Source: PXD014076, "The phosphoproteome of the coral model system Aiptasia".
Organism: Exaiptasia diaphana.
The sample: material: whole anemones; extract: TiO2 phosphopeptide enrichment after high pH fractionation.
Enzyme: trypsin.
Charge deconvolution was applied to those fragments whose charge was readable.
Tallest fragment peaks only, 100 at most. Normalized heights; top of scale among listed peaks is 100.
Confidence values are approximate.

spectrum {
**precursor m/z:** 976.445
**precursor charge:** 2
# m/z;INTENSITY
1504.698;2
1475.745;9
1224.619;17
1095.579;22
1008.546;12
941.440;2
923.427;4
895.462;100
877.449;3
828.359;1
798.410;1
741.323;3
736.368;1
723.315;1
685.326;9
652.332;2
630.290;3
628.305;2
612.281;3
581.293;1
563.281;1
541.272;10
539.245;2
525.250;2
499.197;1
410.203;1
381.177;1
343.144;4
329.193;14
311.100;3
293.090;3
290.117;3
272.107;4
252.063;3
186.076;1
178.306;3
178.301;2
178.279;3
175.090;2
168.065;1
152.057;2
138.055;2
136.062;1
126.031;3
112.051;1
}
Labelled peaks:
m/z 329.193: y3 +GPR
m/z 541.272: y5 +PD
m/z 628.305: y6 +S
m/z 685.326: y7 +G
m/z 798.410: y8 +L
m/z 895.462: y9 +P
m/z 1008.546: y10 +L
m/z 1095.579: y11 +S
m/z 1224.619: y12 +E
m/z 1504.698: y14 +S[+79.9663]L
m/z 290.117: b3 +AMS
m/z 877.449: y9-H2O
m/z 272.107: b3-H2O
m/z 343.144: b4-H2O
m/z 630.290: b7-H3PO4
m/z 175.090: a2
Interpretation: AMSASS[+79.9663]LESLPLGSPDGPR
How sure: 80%
Could also be: AMSAS[+79.9663]SLESLPLGSPDGPR (15%)
The site of the modification is ambiguous.
Source protein: PDZ domain-containing protein (A0A913YDQ7); Species: Exaiptasia diaphana; Precursor neutral mass: 1950.875 Da